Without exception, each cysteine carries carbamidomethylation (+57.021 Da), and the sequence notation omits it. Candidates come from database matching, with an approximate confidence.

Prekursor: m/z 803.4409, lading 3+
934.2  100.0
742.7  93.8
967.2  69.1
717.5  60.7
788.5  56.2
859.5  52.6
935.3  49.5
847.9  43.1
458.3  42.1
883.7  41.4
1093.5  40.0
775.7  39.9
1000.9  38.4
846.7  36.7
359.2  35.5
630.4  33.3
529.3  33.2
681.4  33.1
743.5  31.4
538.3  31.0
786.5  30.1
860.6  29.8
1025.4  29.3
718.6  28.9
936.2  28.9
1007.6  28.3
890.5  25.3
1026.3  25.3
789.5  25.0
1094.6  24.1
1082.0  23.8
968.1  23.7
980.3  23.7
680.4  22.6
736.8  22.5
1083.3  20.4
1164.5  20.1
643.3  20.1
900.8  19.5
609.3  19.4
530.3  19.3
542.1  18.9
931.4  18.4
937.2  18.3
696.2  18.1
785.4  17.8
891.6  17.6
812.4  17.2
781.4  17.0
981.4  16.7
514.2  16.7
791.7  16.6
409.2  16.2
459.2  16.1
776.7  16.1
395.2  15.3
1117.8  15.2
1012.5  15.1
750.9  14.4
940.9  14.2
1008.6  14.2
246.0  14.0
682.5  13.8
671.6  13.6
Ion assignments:
b21-H2O++ 967.2
y7 717.5
y8 788.5
y9 859.5
y4 458.3
b11 1093.5
b16++ 775.7
y21++ 1000.9
b18++ 846.7
y3 359.2
y6 630.4
y5 529.3
b14-H2O++ 681.4
b5 538.3
y9 iso1 860.6
y7 iso1 718.6
y8 iso1 789.5
b11 iso1 1094.6
b23++ 1082.0
b7 680.4
b12 1164.5
y19++ 900.8
b6 609.3
b8 781.4
b4 409.2
y4 iso1 459.2
b24++ 1117.8
y2 246.0
Assignment: (pyro)-QALLEAATQAIAQSGIAASTAVIAR
Est. probability: 0.99
Chemical formula: C104H178N30O35
Theoretical neutral mass: 2407.3071 Da
Precursor mass error: -2.6 ppm
Explained intensity: 48%
Backbone bonds with an ion: 16 of 24
Observed mass: 2407.301 Da
Order taken from the database: Q1-L4, Q9-I11, Q13-I16

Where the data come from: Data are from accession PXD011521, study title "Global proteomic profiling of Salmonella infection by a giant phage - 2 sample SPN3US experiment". The protease here was trypsin. Data were collected on LTQ Orbitrap Velos. The fragment scans are low resolution (about ±0.5 m/z).